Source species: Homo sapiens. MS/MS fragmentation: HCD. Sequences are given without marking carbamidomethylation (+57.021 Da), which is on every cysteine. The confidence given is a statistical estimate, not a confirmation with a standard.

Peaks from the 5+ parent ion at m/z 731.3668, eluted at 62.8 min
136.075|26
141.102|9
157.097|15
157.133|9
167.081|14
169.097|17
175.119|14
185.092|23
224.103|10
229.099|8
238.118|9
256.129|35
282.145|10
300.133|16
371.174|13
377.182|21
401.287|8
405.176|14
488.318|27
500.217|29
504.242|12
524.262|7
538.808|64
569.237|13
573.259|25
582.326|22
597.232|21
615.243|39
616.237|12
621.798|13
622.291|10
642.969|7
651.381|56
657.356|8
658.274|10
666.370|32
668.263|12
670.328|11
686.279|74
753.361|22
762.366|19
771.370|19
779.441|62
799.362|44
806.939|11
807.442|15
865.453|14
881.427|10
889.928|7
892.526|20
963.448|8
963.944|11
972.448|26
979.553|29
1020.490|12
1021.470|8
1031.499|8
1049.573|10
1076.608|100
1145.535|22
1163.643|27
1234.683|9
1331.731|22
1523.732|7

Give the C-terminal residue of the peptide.
Arginine, i.e. R.

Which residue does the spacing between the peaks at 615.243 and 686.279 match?
For a gap of 71.036, the match is alanine (A), with residue mass 71.037.

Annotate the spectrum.
y1 +R (175.119), y3 +IL (401.287), y4 +S (488.318), y5 +Y (651.381), y6 +Q (779.441), y7 +I (892.526), y8 +S (979.553), y9 +P (1076.608), y9^2 (538.808), y10 +S (1163.643), y10^2 (582.326), y11 +A (1234.683), y12 +P (1331.731), y12^2 (666.370), y15^2 +PPS (806.939), b2 +PM (229.099), b3 +A (300.133), b4 +A (371.174), b5 +E (500.217), b6 +D (615.243), b7 +A (686.279), b8 +L (799.362), b20^2 (972.448), y12-18^2 (657.356), b6-18 (597.232), b7-18 (668.263), b20-18^2 (963.448), a8 (771.370), PA-28 internal (141.102), VG internal (157.097), PS-18 internal (167.081), PA internal (169.097), PS internal (185.092), SPA-18 internal (238.118), SPA internal (256.129), PPS internal (282.145), PSGY internal (405.176), PSGYV internal (504.242), Imm-Y (136.075), y15^2 iso1 (807.442), b20-18^2 iso1 (963.944)

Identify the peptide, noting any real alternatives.
* PMAAEDALPSGYVSFGHVGGPPPSPASPSIQYSILR | 0.99

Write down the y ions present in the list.
y1, y3, y4, y5, y6, y7, y8, y9, y10, y11, y12 and y15.

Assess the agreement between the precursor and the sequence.
theoretical_mz=731.3679; error=-1.5 ppm.